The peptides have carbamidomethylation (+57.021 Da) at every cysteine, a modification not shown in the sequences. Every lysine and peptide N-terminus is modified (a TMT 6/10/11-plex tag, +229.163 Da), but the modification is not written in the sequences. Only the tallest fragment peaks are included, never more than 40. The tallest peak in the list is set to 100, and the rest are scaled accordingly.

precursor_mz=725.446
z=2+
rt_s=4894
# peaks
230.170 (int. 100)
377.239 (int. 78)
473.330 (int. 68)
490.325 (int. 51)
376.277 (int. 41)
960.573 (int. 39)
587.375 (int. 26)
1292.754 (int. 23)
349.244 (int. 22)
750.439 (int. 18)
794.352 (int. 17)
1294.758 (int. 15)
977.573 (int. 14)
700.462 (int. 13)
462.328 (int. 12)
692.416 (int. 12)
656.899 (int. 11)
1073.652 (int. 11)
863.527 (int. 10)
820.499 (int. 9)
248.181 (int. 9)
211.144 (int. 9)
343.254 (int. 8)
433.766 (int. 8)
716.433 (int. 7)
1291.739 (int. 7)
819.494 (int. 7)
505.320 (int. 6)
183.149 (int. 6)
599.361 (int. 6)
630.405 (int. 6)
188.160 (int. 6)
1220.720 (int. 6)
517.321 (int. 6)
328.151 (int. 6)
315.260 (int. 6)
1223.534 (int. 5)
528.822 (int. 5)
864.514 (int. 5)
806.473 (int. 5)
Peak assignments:
| m/z | ion |
|---|---|
| 183.149 | int LP-CO |
| 211.144 | int LP |
| 230.170 | whole tag |
| 349.244 | a1+ |
| 376.277 | y1+ |
| 377.239 | b1+ |
| 462.328 | a2+ |
| 473.330 | y2+ |
| 490.325 | b2+ |
| 528.822 | y7-NH3++ |
| 587.375 | b3+ |
| 700.462 | b4+ |
| 750.439 | y4+ |
| 863.527 | b5+ |
| 960.573 | y6+ |
| 977.573 | b6+ |
| 1073.652 | y7+ |
Likeliest peptide: FLPIYNPK
Posterior probability: 99%
Modifications: only the fixed ones
Chemical formula: C66[13C]8H114N12[15N]2O15
Matched intensity: 73%
Bond coverage: 7 of 7
Precursor neutral mass: 1448.877 Da
Order taken from the database: none

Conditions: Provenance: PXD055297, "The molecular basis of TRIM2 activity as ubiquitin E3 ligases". Species listed for the study: Homo sapiens and Mus musculus. Lysis, reduction/alkylation, SP3 trypsin digestion, TMT isobaric labelling, pooling, offline high pH reversed-phase fractionation; nanoLC C18 with DDA on Orbitrap Fusion Lumos, positive mode. Recorded for this sample: method: TMT isobaric labelling, high pH reversed-phase fractionation, nanoLC-MS/MS DDA; fraction: fraction 7. The protein sample was treated with trypsin for digestion. Method used for fragmentation: HCD.